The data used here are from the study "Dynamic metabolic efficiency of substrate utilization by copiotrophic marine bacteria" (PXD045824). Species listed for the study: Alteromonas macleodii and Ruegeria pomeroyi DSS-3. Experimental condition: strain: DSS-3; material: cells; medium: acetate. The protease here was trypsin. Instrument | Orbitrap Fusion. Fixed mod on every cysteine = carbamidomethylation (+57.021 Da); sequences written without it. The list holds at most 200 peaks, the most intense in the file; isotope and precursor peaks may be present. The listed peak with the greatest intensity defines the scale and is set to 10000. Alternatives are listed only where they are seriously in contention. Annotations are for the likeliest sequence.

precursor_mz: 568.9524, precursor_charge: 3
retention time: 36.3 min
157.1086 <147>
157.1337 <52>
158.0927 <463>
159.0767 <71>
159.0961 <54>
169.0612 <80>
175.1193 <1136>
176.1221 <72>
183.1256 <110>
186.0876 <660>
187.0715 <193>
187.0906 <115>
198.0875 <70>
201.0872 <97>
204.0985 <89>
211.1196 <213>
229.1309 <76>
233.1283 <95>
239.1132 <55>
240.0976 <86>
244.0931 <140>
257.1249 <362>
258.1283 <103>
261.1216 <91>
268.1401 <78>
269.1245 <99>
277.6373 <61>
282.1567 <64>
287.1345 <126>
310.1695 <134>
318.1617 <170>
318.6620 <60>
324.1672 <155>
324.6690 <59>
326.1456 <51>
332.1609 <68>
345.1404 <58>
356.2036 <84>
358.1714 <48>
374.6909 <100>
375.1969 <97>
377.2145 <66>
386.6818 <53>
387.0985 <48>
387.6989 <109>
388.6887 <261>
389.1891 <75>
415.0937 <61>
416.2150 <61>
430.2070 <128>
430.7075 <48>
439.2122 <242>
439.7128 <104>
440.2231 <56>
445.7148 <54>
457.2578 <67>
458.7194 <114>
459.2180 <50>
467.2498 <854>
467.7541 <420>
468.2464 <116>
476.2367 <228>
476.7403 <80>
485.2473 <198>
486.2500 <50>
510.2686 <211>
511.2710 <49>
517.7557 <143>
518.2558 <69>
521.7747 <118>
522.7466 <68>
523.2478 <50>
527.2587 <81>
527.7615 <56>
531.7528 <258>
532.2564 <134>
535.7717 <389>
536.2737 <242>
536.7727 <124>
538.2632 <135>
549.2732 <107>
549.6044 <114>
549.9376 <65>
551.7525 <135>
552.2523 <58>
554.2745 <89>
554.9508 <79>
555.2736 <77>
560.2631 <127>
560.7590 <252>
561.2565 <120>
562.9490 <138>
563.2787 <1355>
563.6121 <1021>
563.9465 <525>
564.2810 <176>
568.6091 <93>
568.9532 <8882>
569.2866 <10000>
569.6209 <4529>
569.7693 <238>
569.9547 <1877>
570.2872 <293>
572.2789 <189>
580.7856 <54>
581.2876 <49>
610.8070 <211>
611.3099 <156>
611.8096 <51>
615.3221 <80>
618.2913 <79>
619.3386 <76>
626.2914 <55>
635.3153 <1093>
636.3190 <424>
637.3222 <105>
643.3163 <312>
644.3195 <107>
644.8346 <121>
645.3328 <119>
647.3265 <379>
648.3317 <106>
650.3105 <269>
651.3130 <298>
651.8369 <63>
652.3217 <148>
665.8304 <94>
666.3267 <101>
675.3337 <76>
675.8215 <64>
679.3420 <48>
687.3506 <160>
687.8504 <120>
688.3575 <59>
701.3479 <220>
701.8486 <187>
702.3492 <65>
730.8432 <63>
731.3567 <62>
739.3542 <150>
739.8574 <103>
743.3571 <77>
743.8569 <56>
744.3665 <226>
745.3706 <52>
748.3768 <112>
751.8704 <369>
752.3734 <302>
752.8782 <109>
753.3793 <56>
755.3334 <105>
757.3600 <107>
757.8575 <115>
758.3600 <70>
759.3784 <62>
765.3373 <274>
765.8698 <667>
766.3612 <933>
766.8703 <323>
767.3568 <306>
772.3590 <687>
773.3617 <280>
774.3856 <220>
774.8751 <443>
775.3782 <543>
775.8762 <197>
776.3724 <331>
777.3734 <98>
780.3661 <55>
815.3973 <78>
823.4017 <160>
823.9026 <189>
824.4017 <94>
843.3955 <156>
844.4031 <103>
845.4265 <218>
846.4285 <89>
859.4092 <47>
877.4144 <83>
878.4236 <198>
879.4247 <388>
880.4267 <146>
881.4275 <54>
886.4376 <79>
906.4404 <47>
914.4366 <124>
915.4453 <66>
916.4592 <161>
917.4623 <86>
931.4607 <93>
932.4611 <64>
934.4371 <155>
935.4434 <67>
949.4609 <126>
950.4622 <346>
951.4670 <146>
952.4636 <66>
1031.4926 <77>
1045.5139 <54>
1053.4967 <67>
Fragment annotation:
175.1193: y1
538.2632: y4
635.3153: y5
318.1617: y5++
467.2498: y8++
610.8070: y11++
675.3337: y12++
739.3542: y13++
774.8751: y14++
356.2036: b3
485.2473: b4
572.2789: b5
643.3163: b6
772.3590: b7
386.6818: b7++
843.3955: b8
914.4366: b9
535.7717: b10++
665.8304: b12++
701.3479: b13++
765.8698: b14++
157.1086: y1-H2O
158.0927: y1-NH3
287.1345: y2-NH3
358.1714: y3-NH3
261.1216: y4-NH3++
618.2913: y5-NH3
774.3856: y6-NH3
387.6989: y6-NH3++
845.4265: y7-NH3
916.4592: y8-NH3
1045.5139: y9-NH3
666.3267: y12-H2O++
730.8432: y13-NH3++
766.3612: y14-NH3++
211.1196: b2-NH3
554.2745: b5-H2O
277.6373: b5-H2O++
626.2914: b6-NH3
755.3334: b7-NH3
527.2587: b10-NH3++
757.3600: b14-NH3++
615.3221: a6
744.3665: a7
815.3973: a8
886.4376: a9
562.9490: p-H2O+++
563.2787: p-NH3+++
568.9532: p+++
159.0767: int SA
201.0872: int AE
332.1609: int PYA
345.1404: int QES
159.0961: y1-NH3 iso1
176.1221: y1 iso1
318.6620: y5++ iso1
467.7541: y8++ iso1
486.2500: b4 iso1
527.7615: b10-NH3++ iso1
536.2737: b10++ iso1
536.7727: b10++ iso2
563.6121: p-NH3+++ iso1
563.9465: p-NH3+++ iso2
564.2810: p-NH3+++ iso3
569.2866: p+++ iso1
569.6209: p+++ iso2
569.9547: p+++ iso3
611.3099: y11++ iso1
611.8096: y11++ iso2
636.3190: y5 iso1
637.3222: y5 iso2
644.3195: b6 iso1
701.8486: b13++ iso1
702.3492: b13++ iso2
739.8574: y13++ iso1
745.3706: a7 iso1
757.8575: b14-NH3++ iso1
758.3600: b14-NH3++ iso2
773.3617: b7 iso1
775.3782: y14++ iso1
775.8762: y14++ iso2
776.3724: y14++ iso3
844.4031: b8 iso1
846.4285: y7-NH3 iso1
915.4453: b9 iso1
917.4623: y8-NH3 iso1
Call: RAQESAEAARPYAER
Match confidence: very high
Modified residues: none
Molecular formula: C70H113N25O25
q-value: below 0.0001
Protein match: ATP synthase gamma chain (atpG, Q5LNP0)
Species: Ruegeria pomeroyi
Order taken from the database: none
Another precursor seems to contribute: NAALDGSETTR, 2+, precursor 567.77. Ions: b2 186.0876, b3 257.1249, y3 377.2145, y6 650.3105, y7 765.3373, y8 878.4236, y9 949.4609